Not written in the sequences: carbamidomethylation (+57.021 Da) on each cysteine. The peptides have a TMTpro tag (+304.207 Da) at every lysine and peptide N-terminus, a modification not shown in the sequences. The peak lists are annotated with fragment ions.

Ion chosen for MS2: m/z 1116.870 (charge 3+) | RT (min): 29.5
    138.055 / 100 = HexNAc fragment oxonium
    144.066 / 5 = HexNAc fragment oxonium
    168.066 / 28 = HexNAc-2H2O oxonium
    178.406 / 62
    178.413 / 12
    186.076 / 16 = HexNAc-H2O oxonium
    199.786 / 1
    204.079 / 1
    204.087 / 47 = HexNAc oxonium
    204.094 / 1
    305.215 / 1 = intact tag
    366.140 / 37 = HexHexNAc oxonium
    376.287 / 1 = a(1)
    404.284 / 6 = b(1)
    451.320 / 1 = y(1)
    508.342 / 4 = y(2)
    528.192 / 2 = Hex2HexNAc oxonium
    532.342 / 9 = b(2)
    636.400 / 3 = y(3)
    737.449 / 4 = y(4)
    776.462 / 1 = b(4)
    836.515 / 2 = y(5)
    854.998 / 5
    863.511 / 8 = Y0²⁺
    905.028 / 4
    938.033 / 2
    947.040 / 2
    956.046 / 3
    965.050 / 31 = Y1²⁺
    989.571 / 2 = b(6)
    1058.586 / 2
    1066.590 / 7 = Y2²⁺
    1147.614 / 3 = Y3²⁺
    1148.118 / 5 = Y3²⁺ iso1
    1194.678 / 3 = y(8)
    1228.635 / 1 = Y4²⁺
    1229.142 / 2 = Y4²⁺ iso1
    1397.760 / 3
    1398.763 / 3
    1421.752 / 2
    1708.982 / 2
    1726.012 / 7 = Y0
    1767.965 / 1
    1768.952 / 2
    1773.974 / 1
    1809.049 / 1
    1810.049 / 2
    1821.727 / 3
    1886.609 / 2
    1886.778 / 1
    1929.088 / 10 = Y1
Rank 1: VQPFN(+1622.58)VTQGK 90%
Modified residues: an N-glycan of composition HexNAc4Hex5 on N5
Elemental formula: C128[13C]14H232N20[15N]4O66
Calculated monoisotopic mass: 3347.5887 Da
Matched intensity: 74%
Cleavages seen: 8 of 9
Neutral mass: 3347.588 Da
Residues the ladder does not order: P3-F4

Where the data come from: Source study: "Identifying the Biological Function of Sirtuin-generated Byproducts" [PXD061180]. Sampled organism(s): Homo sapiens. The sample: strain: HCT116; material: cell lysate; extract: soluble fraction after 48-58 °C heat gradient; multiplexed treatments: water control, O-acetyl-ADP-ribose, ADP-ribose, nicotinamide, NAD, AMP (1 mM each). The proteins were cleaved with trypsin. Note that the data were acquired on Orbitrap Fusion Lumos with HCD fragmentation.